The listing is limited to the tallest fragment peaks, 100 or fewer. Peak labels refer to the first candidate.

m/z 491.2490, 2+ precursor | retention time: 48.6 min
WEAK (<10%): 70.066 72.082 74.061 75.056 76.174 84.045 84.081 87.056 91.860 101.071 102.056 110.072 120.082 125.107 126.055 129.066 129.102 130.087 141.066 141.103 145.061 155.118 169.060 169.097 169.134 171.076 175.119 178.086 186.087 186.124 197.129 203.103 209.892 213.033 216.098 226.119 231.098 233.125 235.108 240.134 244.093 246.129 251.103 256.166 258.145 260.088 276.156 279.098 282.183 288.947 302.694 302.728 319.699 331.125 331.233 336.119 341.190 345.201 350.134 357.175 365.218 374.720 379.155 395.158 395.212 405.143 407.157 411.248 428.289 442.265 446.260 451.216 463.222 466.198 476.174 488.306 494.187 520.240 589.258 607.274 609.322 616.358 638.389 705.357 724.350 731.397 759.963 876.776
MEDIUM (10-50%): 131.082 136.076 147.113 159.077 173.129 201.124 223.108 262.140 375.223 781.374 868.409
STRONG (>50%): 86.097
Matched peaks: y_1 +K 147.113, y_2 +D 262.140, y_3 +L 375.223, y_4 +A 446.260, y_5 +Y 609.322, y_6 +D 724.350, y_7 +G 781.374, y_8 +S 868.409, b_2 +LS 201.124, b_3 +G 258.145, b_6 +DYA 607.274, y_1-18 129.102, y_1-17 130.087, b_3-18 240.134, b_6-18 589.258, a_2 173.129, internal-SG 145.061, internal-YA 235.108, internal-DY-28 251.103, internal-SGD 260.088, internal-DY 279.098, internal-GDY 336.119, internal-DYA 350.134, internal-GDYA 407.157, internal-DYAL 463.222, K-17 immonium 84.081, L/I immonium 86.097, Y immonium 136.076
Peptide call: LSGDYALDK - near certain, 99%
Calculated mass: 980.4815 Da; Backbone bonds with an ion: 8 of 8; From protein: Chitin-binding type-2 domain-containing protein (C39D10.7, Q18529); Position in protein: 102-110; Species: Caenorhabditis elegans; Order not shown by the fragments: none

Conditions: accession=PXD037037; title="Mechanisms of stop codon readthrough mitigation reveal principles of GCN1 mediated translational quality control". Species in the dataset: Caenorhabditis elegans and Homo sapiens. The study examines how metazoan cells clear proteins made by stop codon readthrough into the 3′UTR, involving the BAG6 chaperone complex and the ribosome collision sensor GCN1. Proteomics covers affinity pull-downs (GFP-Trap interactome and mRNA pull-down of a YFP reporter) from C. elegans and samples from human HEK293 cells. Proteolysis: trypsin. Instrument: Q Exactive HF; fragmentation: HCD.